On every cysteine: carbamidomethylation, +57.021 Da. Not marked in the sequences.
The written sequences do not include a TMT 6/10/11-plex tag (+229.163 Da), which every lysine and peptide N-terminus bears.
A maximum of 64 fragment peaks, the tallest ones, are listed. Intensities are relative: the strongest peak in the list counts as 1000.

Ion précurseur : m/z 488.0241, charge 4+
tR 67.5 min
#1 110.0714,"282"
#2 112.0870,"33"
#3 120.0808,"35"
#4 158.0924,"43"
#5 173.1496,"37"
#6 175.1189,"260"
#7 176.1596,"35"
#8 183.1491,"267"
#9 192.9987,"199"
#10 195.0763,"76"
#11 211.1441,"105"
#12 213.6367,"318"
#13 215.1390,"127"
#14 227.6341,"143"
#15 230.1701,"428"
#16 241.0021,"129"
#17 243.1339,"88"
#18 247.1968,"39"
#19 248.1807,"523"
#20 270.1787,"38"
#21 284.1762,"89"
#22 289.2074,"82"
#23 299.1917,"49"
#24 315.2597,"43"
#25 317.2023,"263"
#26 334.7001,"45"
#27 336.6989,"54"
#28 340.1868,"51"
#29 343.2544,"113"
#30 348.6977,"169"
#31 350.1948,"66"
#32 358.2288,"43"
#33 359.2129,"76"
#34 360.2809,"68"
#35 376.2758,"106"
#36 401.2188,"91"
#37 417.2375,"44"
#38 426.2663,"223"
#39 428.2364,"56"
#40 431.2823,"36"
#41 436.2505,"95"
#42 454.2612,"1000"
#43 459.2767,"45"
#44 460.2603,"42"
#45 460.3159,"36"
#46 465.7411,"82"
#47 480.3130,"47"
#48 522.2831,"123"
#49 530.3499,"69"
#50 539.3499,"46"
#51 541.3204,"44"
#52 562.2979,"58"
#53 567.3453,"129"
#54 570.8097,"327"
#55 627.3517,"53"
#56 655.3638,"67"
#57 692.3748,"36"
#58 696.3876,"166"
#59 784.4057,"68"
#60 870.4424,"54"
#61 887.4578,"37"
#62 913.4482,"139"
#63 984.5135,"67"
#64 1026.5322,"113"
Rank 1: SHLELPLEENLNRR
Confidence in the match: 99%
Not ruled out: nothing close
Modifications: only the fixed ones
Chemical formula: C81[13C]4H142N25[15N]O26
What each peak is: H immonium 110.0714; R-NH3 immonium 112.0870; y1-NH3 158.0924; y1 175.1189; int(LP-CO) 183.1491; int(LP) 211.1441; int(LE-CO) 215.1390; b2++ 227.6341; tag ion 230.1701; int(LE) 243.1339; b3++ 284.1762; a1 289.2074; b1 317.2023; y5++ 336.6989; int(ELP) 340.1868; b4++ 348.6977; y6++ 401.2188; a2 426.2663; y3-NH3 428.2364; b2-H2O 436.2505; b2 454.2612; y7++ 465.7411; y8++ 522.2831; a3 539.3499; y4-NH3 541.3204; y9-NH3++ 562.2979; b3 567.3453; y9++ 570.8097; y10++ 627.3517; y5-NH3 655.3638; b4 696.3876; y6-NH3 784.4057; y7-NH3 913.4482; y8-NH3 1026.5322

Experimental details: Organism: Mus musculus. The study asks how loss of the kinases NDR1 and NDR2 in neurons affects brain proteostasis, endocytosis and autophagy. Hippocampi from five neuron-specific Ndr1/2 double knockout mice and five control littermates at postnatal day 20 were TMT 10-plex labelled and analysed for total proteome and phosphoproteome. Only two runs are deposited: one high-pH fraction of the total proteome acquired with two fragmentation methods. Sample conditions: strain: C57BL/6J background; material: hippocampus; time: postnatal day 20; extract: total proteome (phospho-enrichment flow-through), high-pH reversed-phase fraction; tmt mix: 5 control and 5 Ndr1/2 double knockout hippocampi; fraction: high-pH fraction 4. The proteins were cleaved with trypsin. Recorded with HCD fragmentation (instrument: Orbitrap Eclipse).